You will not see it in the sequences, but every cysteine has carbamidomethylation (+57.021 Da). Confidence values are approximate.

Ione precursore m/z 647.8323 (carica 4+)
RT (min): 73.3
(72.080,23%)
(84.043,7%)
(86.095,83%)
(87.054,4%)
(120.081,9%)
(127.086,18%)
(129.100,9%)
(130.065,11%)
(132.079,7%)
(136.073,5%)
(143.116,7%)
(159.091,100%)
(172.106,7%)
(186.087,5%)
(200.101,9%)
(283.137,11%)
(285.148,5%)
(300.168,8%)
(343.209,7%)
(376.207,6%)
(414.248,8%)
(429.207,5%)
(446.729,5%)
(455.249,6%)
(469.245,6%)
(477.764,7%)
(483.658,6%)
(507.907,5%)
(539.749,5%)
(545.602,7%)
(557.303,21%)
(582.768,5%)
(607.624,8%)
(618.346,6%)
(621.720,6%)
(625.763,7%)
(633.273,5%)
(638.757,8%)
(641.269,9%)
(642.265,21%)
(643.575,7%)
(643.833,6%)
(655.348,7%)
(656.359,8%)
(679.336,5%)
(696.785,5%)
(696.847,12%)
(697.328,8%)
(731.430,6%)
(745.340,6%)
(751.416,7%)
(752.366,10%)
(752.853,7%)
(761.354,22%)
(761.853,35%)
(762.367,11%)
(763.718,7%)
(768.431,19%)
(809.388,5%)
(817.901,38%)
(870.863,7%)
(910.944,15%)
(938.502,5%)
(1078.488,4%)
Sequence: K[+43.0058]QAVANLWIEVEAHHFDPNAQK (0.35)
Neutral mass: 2587.300 Da
Explained peaks:
  72.080 immonium V
  84.043 immonium E-H2O
  86.095 immonium L/I
  87.054 immonium N
  120.081 immonium F
  129.100 y1-H2O
  159.091 immonium W
  186.087 int(AN)
  200.101 int(QA)
  283.137 b2-NH3
  300.168 b2
  343.209 a3
  376.207 b7-NH3++
  469.245 b8-NH3++
  477.764 b8++
  507.907 y13+++
  545.602 y14+++
  557.303 y5
  607.624 y15+++
  643.575 precursor-NH3++++
  655.348 b6
  696.847 y12++
  751.416 b7-NH3
  752.366 y13-H2O++
  752.853 y13-NH3++
  761.354 y13++
  761.853 y13++ isotope
  763.718 y20+++
  768.431 b7
  809.388 y14-NH3++
  817.901 y14++
  910.944 y15++

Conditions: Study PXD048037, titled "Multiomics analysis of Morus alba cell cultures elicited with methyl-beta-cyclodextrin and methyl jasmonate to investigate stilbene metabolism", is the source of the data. Organism: Morus alba. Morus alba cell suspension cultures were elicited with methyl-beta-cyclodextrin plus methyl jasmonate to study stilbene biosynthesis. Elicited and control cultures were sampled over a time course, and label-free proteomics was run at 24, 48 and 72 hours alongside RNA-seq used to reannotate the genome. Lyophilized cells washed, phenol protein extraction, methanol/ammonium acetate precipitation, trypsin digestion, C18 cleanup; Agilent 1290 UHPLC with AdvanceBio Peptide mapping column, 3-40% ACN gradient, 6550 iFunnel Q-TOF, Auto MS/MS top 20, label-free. Conditions of this sample: material: suspension culture cells; extract: total protein, phenol extraction, tryptic digest. The protease here was trypsin. Which instrument and fragmentation? 6550 iFunnel Q-TOF LC/MS and CID.